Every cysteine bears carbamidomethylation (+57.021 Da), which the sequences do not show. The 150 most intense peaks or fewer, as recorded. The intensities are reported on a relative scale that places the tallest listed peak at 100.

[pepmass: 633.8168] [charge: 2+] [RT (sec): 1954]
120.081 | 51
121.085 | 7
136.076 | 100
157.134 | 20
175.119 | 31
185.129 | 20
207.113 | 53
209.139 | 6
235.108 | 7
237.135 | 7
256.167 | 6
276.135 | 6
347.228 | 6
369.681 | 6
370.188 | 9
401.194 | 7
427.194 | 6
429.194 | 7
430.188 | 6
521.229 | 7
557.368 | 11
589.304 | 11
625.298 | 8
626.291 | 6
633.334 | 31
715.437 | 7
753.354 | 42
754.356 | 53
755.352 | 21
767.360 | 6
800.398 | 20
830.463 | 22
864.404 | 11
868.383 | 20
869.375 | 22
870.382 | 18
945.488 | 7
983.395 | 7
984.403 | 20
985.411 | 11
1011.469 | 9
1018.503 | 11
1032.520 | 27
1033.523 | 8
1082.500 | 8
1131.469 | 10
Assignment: AIAFGAM(+15.99)GTAGQR
Conf.: 90%
Alternatives: n/a
Modified residues: oxidation on M7
Theoretical neutral mass: 1265.6187 Da
Explained peaks: 120.081 [F immonium], 175.119 [y1], 185.129 [b2], 157.134 [a2], 800.398 [y9-CH4SO], 864.404 [y9], 589.304 [y6], 1018.503 [y11-CH4SO], 1011.469 [y10], 625.298 [p-NH3^2+], 1082.500 [y11], 121.085 [F immonium iso1], 276.135 [AFG internal], 256.167 [b3]

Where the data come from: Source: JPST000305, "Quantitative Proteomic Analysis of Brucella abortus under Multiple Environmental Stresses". The sample was taken from Brucella abortus. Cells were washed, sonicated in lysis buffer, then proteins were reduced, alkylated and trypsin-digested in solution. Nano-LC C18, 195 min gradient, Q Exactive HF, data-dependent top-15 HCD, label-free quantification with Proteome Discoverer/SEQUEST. Sample details: strain: 104-M; material: cells. Cleavage enzyme: trypsin.